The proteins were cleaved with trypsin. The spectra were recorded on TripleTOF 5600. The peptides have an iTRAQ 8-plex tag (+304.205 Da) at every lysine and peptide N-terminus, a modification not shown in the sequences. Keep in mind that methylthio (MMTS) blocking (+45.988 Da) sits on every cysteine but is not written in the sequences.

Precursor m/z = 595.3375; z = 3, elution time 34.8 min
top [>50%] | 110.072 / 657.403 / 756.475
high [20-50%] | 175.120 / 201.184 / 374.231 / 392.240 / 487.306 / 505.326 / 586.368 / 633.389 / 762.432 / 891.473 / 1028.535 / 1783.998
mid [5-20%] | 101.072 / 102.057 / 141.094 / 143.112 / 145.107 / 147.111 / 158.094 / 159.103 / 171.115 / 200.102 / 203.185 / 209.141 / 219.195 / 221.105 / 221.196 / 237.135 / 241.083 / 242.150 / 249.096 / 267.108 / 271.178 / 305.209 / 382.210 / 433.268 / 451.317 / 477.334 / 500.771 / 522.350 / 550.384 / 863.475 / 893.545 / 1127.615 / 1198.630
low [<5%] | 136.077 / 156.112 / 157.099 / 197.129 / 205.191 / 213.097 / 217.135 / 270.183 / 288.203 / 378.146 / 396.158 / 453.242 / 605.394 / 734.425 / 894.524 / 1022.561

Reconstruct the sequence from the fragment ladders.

The uncharged mass of the precursor at m/z 595.3375 (3+) is 1782.991 Da.

y ladder, read from the C-terminal end, beginning with water plus a proton (19.018):
y1 175.120: +156.102 = R
y2 288.203: +113.083 = L/I
y4 487.306: +199.103 = a gap, perhaps A + Q
y5 586.368: +99.062 = V
y6 657.403: +71.035 = A
y7 756.475: +99.072 = V
y8 893.545: +137.070 = H
Beyond the last y ion, up to the whole peptide (MH+): 890.45 = a gap of unknown composition

b series read N-terminus first; origin at a proton (1.007):
b1 392.240: +391.233 = S with the terminal +304.21
b2 505.326: +113.086 = L/I
b3 633.389: +128.063 = Q
b4 762.432: +129.043 = E
b5 891.473: +129.041 = E
b6 1028.535: +137.062 = H
b7 1127.615: +99.080 = V

Putting the steps together: SLQEEHVAV[199.103 Da]LR. This is not a full sequence. L is written for L/I.

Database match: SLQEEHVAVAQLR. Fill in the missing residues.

Gap 199.103 -> AQ (199.096)
The peptide's calculated mass is 1782.990 Da.

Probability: 99%
Interpreted peaks:
- imm(H), 110.072
- y(6), 657.403
- y(7), 756.475
- b(5), 891.473
- b(1), 392.240
- y(4), 487.306
- b(3), 633.389
- y(1), 175.120
- y(5), 586.368
- b(6), 1028.535
- b(4), 762.432
- b(2), 505.326
- precursor, 1783.998
- y(8), 893.545
- int. HV-CO, 209.141
- int. VA, 171.115
- int. EH, 267.108
- y(2)-NH3, 271.178
- imm(Q), 101.072
- imm(E), 102.057
- a(5), 863.475
- int. AQ, 200.102
- y(1)-NH3, 158.094
- int. HV, 237.135
- int. LQ, 242.150
- b(8), 1198.630
- a(2), 477.334
- b(7), 1127.615
- int. EH-H2O, 249.096
- a(3), 605.394
- int. VAV, 270.183
- y(2), 288.203
- y(9), 1022.561